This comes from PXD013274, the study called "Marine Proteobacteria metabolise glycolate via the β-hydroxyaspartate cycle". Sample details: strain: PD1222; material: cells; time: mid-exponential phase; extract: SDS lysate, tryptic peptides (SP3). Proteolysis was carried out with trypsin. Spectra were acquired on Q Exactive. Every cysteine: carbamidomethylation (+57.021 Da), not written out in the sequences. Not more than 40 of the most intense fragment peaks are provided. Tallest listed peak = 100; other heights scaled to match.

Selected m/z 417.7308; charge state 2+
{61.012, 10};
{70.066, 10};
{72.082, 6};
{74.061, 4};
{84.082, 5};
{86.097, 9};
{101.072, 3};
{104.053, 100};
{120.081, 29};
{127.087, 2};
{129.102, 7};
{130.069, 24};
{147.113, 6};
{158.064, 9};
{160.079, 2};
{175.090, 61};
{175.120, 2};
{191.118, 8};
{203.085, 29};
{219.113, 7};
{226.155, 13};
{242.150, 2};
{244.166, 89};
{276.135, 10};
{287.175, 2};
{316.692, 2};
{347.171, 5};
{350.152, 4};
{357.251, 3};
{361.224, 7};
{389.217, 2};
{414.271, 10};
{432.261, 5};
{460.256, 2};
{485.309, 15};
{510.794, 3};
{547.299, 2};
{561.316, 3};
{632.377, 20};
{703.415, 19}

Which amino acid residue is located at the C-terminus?
Residue: lysine (K).

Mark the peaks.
[(147.113, "y1+"), (244.166, "y2+"), (357.251, "y3+"), (414.271, "y4+"), (485.309, "y5+"), (632.377, "y6+"), (316.692, "y6++"), (703.415, "y7+"), (203.085, "b2+"), (350.152, "b3+"), (129.102, "y1-H2O+"), (226.155, "y2-H2O+"), (175.090, "a2+"), (191.118, "AF-CO internal"), (219.113, "AF internal"), (242.150, "AGL internal"), (276.135, "FAG internal"), (347.171, "AFAG internal"), (389.217, "FAGL internal"), (70.066, "Imm-P"), (84.082, "Imm-K-NH3"), (86.097, "Imm-L/I"), (104.053, "Imm-M"), (120.081, "Imm-F")]

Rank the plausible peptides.
MAFAGLPK
Reliability: secure, 99%

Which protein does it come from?
Cytochrome c-552 (cycM, P54820), residues 154 to 161.

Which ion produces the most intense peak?
Ion Imm-M is the peak at m/z 104.053: the immonium ion of methionine.

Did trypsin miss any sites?
No.

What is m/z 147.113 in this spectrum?
For m/z 147.113, the assignment is y1+: the last residue (K), charge 1+.